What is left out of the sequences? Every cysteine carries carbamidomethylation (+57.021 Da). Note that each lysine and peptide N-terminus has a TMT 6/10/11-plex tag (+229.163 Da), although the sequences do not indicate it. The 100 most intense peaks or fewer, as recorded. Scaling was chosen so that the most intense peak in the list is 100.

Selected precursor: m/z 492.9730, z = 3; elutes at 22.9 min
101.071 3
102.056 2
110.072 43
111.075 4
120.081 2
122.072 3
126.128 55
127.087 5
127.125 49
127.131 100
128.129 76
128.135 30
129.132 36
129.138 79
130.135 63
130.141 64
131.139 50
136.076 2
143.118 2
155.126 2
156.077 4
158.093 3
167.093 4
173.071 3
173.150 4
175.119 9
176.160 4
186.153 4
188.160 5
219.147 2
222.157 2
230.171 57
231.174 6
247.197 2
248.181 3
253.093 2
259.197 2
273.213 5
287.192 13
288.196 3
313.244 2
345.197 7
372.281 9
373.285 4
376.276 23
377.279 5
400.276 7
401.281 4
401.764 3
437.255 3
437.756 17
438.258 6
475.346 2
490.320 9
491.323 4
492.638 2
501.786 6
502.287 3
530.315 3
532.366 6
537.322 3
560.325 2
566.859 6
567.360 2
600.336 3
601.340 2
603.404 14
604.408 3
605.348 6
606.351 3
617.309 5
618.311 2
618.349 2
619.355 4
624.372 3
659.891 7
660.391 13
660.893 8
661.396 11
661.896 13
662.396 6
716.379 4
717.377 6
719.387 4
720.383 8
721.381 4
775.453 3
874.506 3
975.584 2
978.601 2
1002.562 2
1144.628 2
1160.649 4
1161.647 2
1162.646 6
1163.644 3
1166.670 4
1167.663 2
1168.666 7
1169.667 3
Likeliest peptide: DKGDAGVK
Certainty: 99%
Could also be: nothing close
Modified residues: only the fixed ones; Matched intensity: 69%; Bond coverage: 6 of 7; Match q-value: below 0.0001; Protein: D-beta-hydroxybutyrate dehydrogenase, mitochondrial (Bdh1, Q80XN0); Precursor neutral mass: 1475.897 Da
Fragment annotation: 127.131 [reporter] | 129.138 [reporter] | 128.129 [reporter] | 130.141 [reporter] | 130.135 [reporter] | 230.171 [intact tag] | 126.128 [reporter] | 131.139 [reporter] | 127.125 [reporter] | 129.132 [reporter] | 128.135 [reporter] | 376.276 [y1] | 437.756 [b4^2] | 603.404 [y4] | 345.197 [b1] | 231.174 [intact tag iso1] | 566.859 [y7^2] | 438.258 [b4^2 iso1] | 501.786 [b6^2] | 532.366 [y3] | 377.279 [y1 iso1] | 502.287 [b6^2 iso1] | 775.453 [y6] | 874.506 [b4] | 604.408 [y4 iso1] | 1002.562 [b6] | 475.346 [y2] | 567.360 [y7^2 iso1]

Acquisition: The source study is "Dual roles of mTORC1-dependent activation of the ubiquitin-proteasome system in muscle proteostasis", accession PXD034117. The sample was prepared from Mus musculus. Conditions of this sample: material: skeletal muscle. Digested with trypsin. Mass spectrometer used: Q Exactive HF.